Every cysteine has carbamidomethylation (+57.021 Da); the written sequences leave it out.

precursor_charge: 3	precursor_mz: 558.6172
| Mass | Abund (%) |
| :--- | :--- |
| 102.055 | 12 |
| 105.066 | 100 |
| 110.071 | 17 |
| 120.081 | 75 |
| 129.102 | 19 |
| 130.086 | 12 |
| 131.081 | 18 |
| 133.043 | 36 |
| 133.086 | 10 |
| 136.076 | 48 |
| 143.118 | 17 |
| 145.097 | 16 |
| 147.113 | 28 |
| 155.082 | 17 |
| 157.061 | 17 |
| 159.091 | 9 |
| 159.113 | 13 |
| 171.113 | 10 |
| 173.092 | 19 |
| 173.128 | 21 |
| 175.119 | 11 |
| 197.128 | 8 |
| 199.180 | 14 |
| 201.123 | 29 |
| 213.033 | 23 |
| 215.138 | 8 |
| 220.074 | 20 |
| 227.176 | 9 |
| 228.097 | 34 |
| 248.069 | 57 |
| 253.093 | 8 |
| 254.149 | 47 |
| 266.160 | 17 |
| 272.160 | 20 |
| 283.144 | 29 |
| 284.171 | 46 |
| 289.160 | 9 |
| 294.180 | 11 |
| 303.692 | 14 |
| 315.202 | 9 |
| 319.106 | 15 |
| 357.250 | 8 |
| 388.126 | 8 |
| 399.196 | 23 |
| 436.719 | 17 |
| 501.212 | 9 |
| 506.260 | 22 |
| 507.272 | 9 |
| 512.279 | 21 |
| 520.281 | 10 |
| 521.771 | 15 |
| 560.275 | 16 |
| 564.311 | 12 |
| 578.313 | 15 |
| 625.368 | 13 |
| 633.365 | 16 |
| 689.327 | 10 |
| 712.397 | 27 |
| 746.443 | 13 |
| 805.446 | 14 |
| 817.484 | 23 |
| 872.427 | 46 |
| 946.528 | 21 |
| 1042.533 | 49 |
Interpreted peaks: 147.113 = y1, 284.171 = y2, 399.196 = y3, 512.279 = y4, 625.368 = y5, 712.397 = y6, 872.427 = y7, 436.719 = y7^2, 1042.533 = y9, 521.771 = y9^2, 578.313 = y10^2, 248.069 = b2, 319.106 = b3, 689.327 = b7, 129.102 = y1-H2O, 130.086 = y1-NH3, 266.160 = y2-H2O, 388.126 = b4-H2O, 501.212 = b5-H2O, 220.074 = a2, 254.149 = internal-ASL-H2O, 272.160 = internal-ASL, 110.071 = Imm-H, 133.043 = Imm-C(cam)
Shortlist:
  SCASLIGICSIIDHK (99%)
Mods: only the fixed ones
Chemical formula: C70H120N20O23S2
Mass error: +1.3 ppm
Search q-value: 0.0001

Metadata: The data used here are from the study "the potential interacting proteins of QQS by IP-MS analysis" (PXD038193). The sample under study is from Arabidopsis thaliana. The digest was prepared with trypsin. These are HCD spectra acquired on LTQ.